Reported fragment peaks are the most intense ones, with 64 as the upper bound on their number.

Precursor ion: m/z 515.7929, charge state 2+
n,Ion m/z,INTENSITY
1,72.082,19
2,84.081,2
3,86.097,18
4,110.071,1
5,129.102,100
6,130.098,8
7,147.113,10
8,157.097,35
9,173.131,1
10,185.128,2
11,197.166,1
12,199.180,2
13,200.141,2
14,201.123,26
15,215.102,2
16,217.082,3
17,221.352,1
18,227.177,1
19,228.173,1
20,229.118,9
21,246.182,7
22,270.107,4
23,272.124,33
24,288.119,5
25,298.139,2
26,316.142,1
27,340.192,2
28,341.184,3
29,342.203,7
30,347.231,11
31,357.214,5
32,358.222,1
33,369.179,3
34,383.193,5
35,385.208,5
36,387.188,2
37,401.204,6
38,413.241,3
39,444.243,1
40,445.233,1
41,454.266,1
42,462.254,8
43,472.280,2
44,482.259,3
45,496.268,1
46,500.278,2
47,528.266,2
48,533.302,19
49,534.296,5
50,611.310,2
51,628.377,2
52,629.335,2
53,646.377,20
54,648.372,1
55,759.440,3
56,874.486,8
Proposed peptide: GVDILADTVK
Probability: 99%
Also possible: none in contention
Modifications: none
Precursor error: +0.6 ppm
Intensity explained: 82%
Bonds covered: 7 of 9
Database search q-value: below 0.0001
Source protein: Chaperonin GroEL (groEL, Q04IQ3)
Protein positions: 18-27
Organism: Streptococcus pneumoniae
Order not shown by the fragments: G1-V2, L5-A6
Peak labels:
ion	m/z
y1	147.113
y2	246.182
y3	347.231
y4	462.254
y6	646.377
y8	874.486
b2	157.097
b3	272.124
b4	385.208
y2-H2O	228.173
y4-H2O	444.243
y4-NH3	445.233
a2	129.102
a4	357.214
internal-LA	185.128
internal-IL-CO	199.180
internal-TV	201.123
internal-VD	215.102
internal-DT	217.082
internal-IL	227.177
internal-DI	229.118
internal-ADT-H2O	270.107
internal-ADT	288.119
internal-DIL	342.203
internal-ADTV	387.188
internal-LADT	401.204
internal-DILA	413.241
imm. V	72.082
imm. K-NH3	84.081
imm. L/I	86.097

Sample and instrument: Organisms in this study: Streptococcus pneumoniae TIGR4 and Streptococcus pneumoniae D39. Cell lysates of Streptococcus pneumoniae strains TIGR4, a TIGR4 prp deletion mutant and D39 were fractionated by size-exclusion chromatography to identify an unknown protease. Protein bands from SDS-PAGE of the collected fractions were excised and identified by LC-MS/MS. Experimental condition: strain: TIGR4; genotype: wild type; material: cell lysate; extract: size-exclusion fractions 4-5, >10 kDa, SDS-PAGE band. The sample was digested using trypsin. Mass spectrometer: Q Exactive HF.